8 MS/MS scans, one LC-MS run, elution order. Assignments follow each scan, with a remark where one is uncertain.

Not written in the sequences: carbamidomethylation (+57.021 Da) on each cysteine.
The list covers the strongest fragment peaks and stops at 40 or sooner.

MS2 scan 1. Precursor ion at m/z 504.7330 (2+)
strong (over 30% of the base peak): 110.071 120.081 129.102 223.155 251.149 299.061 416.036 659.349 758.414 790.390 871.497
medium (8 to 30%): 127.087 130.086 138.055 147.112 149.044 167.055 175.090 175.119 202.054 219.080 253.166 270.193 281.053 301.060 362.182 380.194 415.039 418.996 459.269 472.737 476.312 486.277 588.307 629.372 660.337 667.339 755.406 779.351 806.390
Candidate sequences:
1. AM(+15.99)MAEVNAR [0.99]
Mods: oxidation on M2
Bond coverage: 5 of 8
Neutral mass: 1007.451 Da
Stretches of unproven order: A1-M2, V6-A8
Ions assigned:
175.119,y_1
219.080,b_2
459.269,y_4
472.737,precursor-64(2+)
588.307,y_5
659.349,y_6
790.390,y_7
Probably co-isolated: HLEAVAAAAR/2 at m/z 504.78, with b_2 251.149, b_3 380.194, y_7 629.372, y_8 758.414, y_9 871.497

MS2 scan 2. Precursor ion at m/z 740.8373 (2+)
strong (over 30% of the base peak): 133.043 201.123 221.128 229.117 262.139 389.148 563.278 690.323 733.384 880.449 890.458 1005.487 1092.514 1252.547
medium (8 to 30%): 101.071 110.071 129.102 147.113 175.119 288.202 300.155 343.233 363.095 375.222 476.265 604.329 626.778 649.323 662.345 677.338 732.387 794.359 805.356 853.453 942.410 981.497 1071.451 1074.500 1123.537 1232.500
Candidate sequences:
1. DLCSDGTQQTLDK [0.90]
Mods: only the fixed ones
Bond coverage: 9 of 12
Neutral mass: 1479.660 Da
Stretches of unproven order: D1-L2, G6-T7, Q9-T10
Ions assigned:
101.071,Q immonium
129.102,y_1-18
133.043,C(cam) immonium
147.113,y_1
201.123,a_2
229.117,b_2
262.139,y_2
363.095,internal CSD
375.222,y_3
389.148,b_3
604.329,y_5
626.778,y_11(2+)
732.387,y_6
890.458,y_8
1005.487,y_9
1074.500,y_10-18
1092.514,y_10
1252.547,y_11
Probably co-isolated: DDQDQFAVSSQNK/2 at m/z 741.33, with y_5 563.278, y_6 662.345, y_7 733.384, y_8 880.449, y_10 1123.537

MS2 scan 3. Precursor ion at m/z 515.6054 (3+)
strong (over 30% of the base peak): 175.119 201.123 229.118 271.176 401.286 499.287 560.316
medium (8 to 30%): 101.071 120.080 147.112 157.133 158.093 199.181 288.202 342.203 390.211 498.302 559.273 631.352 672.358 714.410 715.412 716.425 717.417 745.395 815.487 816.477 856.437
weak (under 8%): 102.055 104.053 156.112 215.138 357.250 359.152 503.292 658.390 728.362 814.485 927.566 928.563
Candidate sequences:
1. DKDSLLQNAGINTR [0.99]
Mods: none
Bond coverage: 9 of 13
Neutral mass: 1543.794 Da
Stretches of unproven order: D1-D3, S4-L5, N12-T13
Ions assigned:
101.071,Q immonium
158.093,y_1-17
175.119,y_1
359.152,b_3
390.211,y_3
503.292,y_4
559.273,b_5
560.316,y_5
631.352,y_6
672.358,b_6
728.362,y_7-17
745.395,y_7
856.437,y_8-17

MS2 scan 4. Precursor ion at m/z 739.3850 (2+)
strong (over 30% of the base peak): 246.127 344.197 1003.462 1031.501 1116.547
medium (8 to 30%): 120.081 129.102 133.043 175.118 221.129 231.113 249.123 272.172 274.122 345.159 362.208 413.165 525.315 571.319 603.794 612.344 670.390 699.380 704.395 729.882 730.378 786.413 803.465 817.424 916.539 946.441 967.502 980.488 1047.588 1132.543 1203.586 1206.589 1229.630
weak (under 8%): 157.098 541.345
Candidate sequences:
1. FTILGCSSSPGVPR [0.90]
Mods: only the fixed ones
Bond coverage: 10 of 13
Neutral mass: 1476.755 Da
Stretches of unproven order: F1-T2, P10-V12
Ions assigned:
120.081,F immonium
129.102,internal GV-28
133.043,C(cam) immonium
157.098,internal GV
175.118,y_1
221.129,a_2
231.113,b_2-18
249.123,b_2
272.172,y_2
344.197,b_3-18
362.208,b_3
525.315,y_5
612.344,y_6
699.380,y_7
730.378,precursor-18(2+)
786.413,y_8
946.441,y_9
1003.462,y_10
1116.547,y_11
1206.589,b_12
1229.630,y_12
Probably co-isolated: CIATPDM(+15.99)MPLVGR/2 at m/z 738.85, with b_2 274.122, b_3 345.159, y_5 541.345, y_9 1031.501, y_10 1132.543, y_11 1203.586

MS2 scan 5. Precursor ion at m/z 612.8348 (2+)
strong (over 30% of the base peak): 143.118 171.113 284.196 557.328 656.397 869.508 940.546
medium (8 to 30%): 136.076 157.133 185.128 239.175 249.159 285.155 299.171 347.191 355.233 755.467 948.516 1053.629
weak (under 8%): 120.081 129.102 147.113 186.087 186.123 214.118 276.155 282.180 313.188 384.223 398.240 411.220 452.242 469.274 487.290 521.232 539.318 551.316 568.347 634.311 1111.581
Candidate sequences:
1. LYGGENAFLLK [0.90]
Mods: none
Bond coverage: 3 of 10
Organism: Rhizobium johnstonii
Neutral mass: 1223.655 Da
Stretches of unproven order: G3-L10
Ions assigned:
120.081,F immonium
129.102,y_1-18
136.076,Y immonium
147.113,y_1
249.159,a_2
948.516,y_9
1111.581,y_10
Probably co-isolated: AVLANVVPLAEK/2 at m/z 612.37, with b_2 171.113, y_2 276.155, b_3 284.196, y_3 347.191, b_4 355.233, b_5 469.274, y_5 557.328, b_6 568.347, y_6 656.397, y_7 755.467, y_8 869.508, y_9 940.546, y_10 1053.629

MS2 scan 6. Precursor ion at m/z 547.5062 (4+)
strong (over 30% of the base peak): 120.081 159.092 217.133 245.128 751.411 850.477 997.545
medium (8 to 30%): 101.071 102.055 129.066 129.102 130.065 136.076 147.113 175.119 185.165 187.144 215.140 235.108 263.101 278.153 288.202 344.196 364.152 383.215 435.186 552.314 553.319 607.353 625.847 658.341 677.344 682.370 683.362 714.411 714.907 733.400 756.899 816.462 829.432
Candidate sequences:
1. ATHTNTSWEQAMFEAVAHR [0.90]
Mods: none
Bond coverage: 5 of 18
Neutral mass: 2185.996 Da
Stretches of unproven order: A1-M12, A15-V16, A17-H18
Ions assigned:
101.071,Q immonium
102.055,E immonium
120.081,F immonium
159.092,W immonium
175.119,y_1
383.215,y_3
553.319,y_5
682.370,y_6
829.432,y_7

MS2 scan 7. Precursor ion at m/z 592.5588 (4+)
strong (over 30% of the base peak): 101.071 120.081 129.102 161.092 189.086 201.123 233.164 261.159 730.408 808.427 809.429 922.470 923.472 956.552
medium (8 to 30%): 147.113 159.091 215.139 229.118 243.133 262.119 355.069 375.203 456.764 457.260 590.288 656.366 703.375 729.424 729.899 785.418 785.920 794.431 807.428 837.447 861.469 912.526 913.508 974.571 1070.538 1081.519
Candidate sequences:
1. LETWAEGKVPDDLPLIDGDRK [0.90]
Mods: none
Bond coverage: 6 of 20
Neutral mass: 2366.206 Da
Stretches of unproven order: L1-E2, T3-L13, P14-L15, G18-R20
Ions assigned:
129.102,y_1-18
147.113,y_1
159.091,y_4(3+)
215.139,a_2
243.133,b_2
457.260,y_8(2+)
590.288,y_5
703.375,y_6
913.508,y_8

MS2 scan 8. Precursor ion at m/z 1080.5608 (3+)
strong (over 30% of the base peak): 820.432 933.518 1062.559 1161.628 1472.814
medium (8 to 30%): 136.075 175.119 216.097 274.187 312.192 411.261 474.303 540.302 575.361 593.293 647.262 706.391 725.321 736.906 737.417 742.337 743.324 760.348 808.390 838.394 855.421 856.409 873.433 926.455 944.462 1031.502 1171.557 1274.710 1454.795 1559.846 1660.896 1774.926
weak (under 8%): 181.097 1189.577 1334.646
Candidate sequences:
1. TTDSNQLLASGTYINTSPTLVEINMTSLVR [0.65]
2. TTDSNQLLASGTYLNTSPTLVEINMTSLVR [0.25]
The I/L forms fit the peaks equally well.
Neutral mass: 3238.661 Da
Ions assigned (first sequence):
136.075,Y immonium
175.119,y_1
216.097,internal NT
274.187,y_2
312.192,internal PTL
411.261,internal PTLV
474.303,y_4
540.302,internal PTLVE
647.262,b_6
706.391,y_6
736.906,y_13(2+)
742.337,b_7-18
743.324,b_7-17
760.348,b_7
820.432,y_7
855.421,b_8-18
856.409,b_8-17
873.433,b_8
926.455,b_9-18
933.518,y_8
944.462,b_9
1031.502,b_10
1062.559,y_9
1161.628,y_10
1171.557,b_12-18
1189.577,b_12
1274.710,y_11
1454.795,y_13-18
1472.814,y_13
1559.846,y_14
1660.896,y_15
1774.926,y_16

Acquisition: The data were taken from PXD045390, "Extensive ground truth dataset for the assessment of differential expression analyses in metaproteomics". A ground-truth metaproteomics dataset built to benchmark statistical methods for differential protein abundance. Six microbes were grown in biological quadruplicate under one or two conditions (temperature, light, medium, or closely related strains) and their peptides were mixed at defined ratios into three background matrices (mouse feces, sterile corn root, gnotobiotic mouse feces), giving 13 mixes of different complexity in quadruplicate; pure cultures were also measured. Cleaved with trypsin. Run on Orbitrap Exploris 480, fragmented with HCD.